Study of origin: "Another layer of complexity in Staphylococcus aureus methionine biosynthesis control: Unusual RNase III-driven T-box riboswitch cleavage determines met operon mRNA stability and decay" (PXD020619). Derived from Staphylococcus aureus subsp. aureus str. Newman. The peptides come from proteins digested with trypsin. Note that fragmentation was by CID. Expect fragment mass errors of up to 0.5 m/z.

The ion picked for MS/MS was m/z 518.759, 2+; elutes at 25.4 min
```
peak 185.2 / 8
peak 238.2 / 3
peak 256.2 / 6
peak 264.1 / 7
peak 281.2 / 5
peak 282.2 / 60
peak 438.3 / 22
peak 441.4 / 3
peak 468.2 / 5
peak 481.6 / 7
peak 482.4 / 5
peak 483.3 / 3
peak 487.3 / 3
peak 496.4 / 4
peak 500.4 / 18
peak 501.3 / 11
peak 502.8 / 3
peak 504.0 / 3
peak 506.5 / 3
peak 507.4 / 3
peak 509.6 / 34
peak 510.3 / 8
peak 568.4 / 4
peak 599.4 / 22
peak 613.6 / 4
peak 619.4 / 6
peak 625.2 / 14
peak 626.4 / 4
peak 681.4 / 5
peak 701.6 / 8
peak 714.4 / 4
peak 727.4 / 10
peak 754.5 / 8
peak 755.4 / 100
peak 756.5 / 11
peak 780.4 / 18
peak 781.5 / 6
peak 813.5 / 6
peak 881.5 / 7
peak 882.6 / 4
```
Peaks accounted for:
y1 +R(+10) 185.2
y2 +P 282.2
y5 +GME 599.4
y6 +D 714.4
y7 +V 813.5
b4 438.3
b6 +GM 626.4
b7 +E 755.4
a7 727.4
precursor-H2O++ 509.6
b7 M+1 756.5
Candidate peptides:
#1 GR(+10)VDGMEPR(+10) - firm
Mods: a heavy SILAC label on R2 and a heavy SILAC label on R9 | Formula: C28[13C]12H69N7[15N]8O14S | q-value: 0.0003 | Source protein: Elongation factor G (fusA, A6QEJ9) | Location: 628-636 | Residues the ladder does not order: G1-R2, G5-M6